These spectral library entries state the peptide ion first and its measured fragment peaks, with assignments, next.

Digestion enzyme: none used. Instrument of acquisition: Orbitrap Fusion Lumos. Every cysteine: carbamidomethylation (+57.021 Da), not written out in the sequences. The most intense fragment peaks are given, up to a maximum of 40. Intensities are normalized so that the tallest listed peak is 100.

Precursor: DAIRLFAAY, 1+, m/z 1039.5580
- 129.101 | 9
- 149.042 | 7
- 149.063 | 9
- 187.070 | 7 "b2"
- 201.122 | 10
- 230.076 | 7
- 245.075 | 6
- 253.165 | 27
- 300.154 | 19 "b3"
- 324.201 | 7
- 332.194 | 6 "internal LFA"
- 345.101 | 9
- 358.161 | 6
- 428.257 | 10 "a4"
- 439.228 | 39 "b4-NH3"
- 456.256 | 32 "b4"
- 471.271 | 7
- 507.908 | 6
- 524.319 | 7
- 541.344 | 6
- 552.311 | 34 "b5-NH3"
- 568.233 | 6
- 679.593 | 7
- 679.679 | 6
- 699.384 | 12 "b6-NH3"
- 723.379 | 12 "y6-NH3"
- 743.456 | 7
- 759.450 | 13 "a7"
- 761.463 | 17
- 770.416 | 6 "b7-NH3"
- 787.443 | 14 "b7"
- 825.877 | 7
- 830.496 | 9
- 858.478 | 18 "b8"
- 876.491 | 84
- 924.526 | 100 "y8"
- 1013.727 | 8
- 1015.083 | 8
- 1015.221 | 12
- 1022.529 | 13 "precursor-NH3"
Estimated probability: 99%

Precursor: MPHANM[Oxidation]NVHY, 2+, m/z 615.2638
- 104.053 | 10 "Imm-M"
- 110.071 | 32 "Imm-H"
- 129.102 | 15
- 136.075 | 4 "Imm-Y"
- 159.076 | 11
- 187.071 | 7
- 209.103 | 8 "internal HA"
- 235.118 | 5 "internal PH"
- 366.158 | 5 "b3"
- 419.683 | 4
- 433.181 | 5
- 459.204 | 5
- 612.096 | 5
- 619.292 | 6
- 637.270 | 34
- 655.193 | 5
- 655.296 | 4
- 683.290 | 20
- 699.734 | 4
- 766.228 | 5
- 783.255 | 8
- 792.353 | 15
- 793.329 | 10 "y6"
- 800.370 | 7 "y7-CH4SO"
- 812.314 | 5 "b7"
- 820.348 | 15
- 847.381 | 5 "b8-CH4SO"
- 864.362 | 18 "y7"
- 883.389 | 6 "a8"
- 894.282 | 10
- 911.383 | 17 "b8"
- 912.293 | 19
- 937.424 | 48 "y8-CH4SO"
- 1001.420 | 100 "y8"
- 1020.445 | 8 "a9"
- 1034.485 | 11
- 1043.340 | 19
- 1048.440 | 9 "b9"
- 1098.472 | 36 "y9"
- 1165.514 | 14
Estimated probability: 99%